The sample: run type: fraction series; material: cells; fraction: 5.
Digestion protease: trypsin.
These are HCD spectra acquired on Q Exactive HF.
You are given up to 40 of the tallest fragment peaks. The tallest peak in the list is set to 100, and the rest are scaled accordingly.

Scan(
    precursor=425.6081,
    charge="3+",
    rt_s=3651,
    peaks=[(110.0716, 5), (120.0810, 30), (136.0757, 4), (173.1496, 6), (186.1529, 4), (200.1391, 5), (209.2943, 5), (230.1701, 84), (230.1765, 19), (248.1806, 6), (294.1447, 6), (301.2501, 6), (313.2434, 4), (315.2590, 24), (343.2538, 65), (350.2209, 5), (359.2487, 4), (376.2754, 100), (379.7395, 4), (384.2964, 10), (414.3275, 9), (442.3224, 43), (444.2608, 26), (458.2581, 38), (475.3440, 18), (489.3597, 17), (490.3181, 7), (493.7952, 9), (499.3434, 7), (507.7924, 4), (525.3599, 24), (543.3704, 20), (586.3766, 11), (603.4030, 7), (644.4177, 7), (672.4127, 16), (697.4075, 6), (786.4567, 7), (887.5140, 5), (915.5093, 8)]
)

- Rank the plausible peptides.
  (+229.16)-LVTENLK(+229.16) (prob. 0.99)

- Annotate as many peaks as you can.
  376.2754 y1
489.3597 y2
603.4030 y3
343.2538 b1
442.3224 b2
543.3704 b3
672.4127 b4
786.4567 b5
359.2487 y1-NH3
586.3766 y3-NH3
525.3599 b3-H2O
315.2590 a1
414.3275 a2
644.4177 a4
230.1701 whole tag